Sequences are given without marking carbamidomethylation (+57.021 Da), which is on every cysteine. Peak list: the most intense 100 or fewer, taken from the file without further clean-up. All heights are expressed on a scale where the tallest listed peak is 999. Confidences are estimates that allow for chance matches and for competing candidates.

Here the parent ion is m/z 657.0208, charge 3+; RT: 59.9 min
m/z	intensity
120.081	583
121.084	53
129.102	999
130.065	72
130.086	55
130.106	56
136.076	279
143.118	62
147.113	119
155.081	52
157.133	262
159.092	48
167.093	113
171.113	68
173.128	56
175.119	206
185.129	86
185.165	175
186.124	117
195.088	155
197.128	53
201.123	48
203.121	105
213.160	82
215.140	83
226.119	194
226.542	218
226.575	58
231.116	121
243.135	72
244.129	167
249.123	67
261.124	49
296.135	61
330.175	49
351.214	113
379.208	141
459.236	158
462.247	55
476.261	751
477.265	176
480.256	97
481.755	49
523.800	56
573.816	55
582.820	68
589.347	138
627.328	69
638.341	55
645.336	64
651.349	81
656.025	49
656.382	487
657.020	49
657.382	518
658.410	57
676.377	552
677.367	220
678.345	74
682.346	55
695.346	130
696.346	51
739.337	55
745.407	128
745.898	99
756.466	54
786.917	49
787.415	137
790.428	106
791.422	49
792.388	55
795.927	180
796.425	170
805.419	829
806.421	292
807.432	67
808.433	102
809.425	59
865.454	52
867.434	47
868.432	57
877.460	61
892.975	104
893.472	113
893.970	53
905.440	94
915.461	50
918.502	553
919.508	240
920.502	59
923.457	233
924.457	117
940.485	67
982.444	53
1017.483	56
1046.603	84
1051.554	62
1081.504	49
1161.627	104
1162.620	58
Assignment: ALGHTGGTIDKLESIPGFR
Confidence: 99%
Modified residues: none
Chemical formula: C87H141N25O27
Monoisotopic mass: 1968.0429 Da
Intensity explained: 62%
Bond coverage: 13 of 18
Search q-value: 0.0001
Protein match: Pyrimidine-nucleoside phosphorylase (Ferpe_0082, H9U9Q1)
Protein positions: 113-131
Order not fixed by the main ion series: A1-L2, G3-H4, G6-T8, G17-F18
Fragment ions: 120.081 -> imm. F; 121.084 -> imm. F 13C; 143.118 -> int. LG-CO; 155.081 -> int. PG; 157.133 -> a2; 167.093 -> int. GH-CO; 171.113 -> int. LG; 173.128 -> int. SI-CO; 175.119 -> y1; 185.129 -> b2; 195.088 -> int. GH; 197.128 -> int. TI-H2O; 201.123 -> int. SI; 215.140 -> int. TI; 243.135 -> int. LE; 244.129 -> int. DK; 296.135 -> int. GHT; 330.175 -> y6-NH3(2+); 351.214 -> a4; 379.208 -> b4; 459.236 -> y4-NH3; 462.247 -> b5-H2O; 476.261 -> y4; 477.265 -> y4 13C; 480.256 -> b5; 523.800 -> y9(2+); 573.816 -> b12-H2O(2+); 582.820 -> b12(2+); 589.347 -> y5; 638.341 -> b13-H2O(2+); 651.349 -> prec-NH3(3+); 657.020 -> prec(3+); 676.377 -> y6; 682.346 -> b14-NH3(2+); 695.346 -> b8; 696.346 -> b8 13C; 745.407 -> y14(2+); 786.917 -> b16-H2O(2+); 787.415 -> y7-H2O; 790.428 -> b9-H2O; 795.927 -> b16(2+); 796.425 -> b16(2+) 13C; 805.419 -> y7; 806.421 -> y7 13C; 808.433 -> b9; 892.975 -> y17(2+); 893.472 -> y17(2+) 13C; 893.970 -> y17(2+) 13C2; 905.440 -> b10-H2O; 918.502 -> y8; 919.508 -> y8 13C; 923.457 -> b10; 924.457 -> b10 13C; 1046.603 -> y9; 1051.554 -> b11; 1161.627 -> y10

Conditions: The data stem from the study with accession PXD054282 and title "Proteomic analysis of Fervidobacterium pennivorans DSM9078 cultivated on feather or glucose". organism=Fervidobacterium pennivorans DSM 9078. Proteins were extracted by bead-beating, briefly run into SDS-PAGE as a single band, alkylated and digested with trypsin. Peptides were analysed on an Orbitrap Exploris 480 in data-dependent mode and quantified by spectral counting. Recorded for this sample: strain: DSM 9078; genome: CP003260. The protein sample was treated with trypsin for digestion. Run on Orbitrap Exploris 480.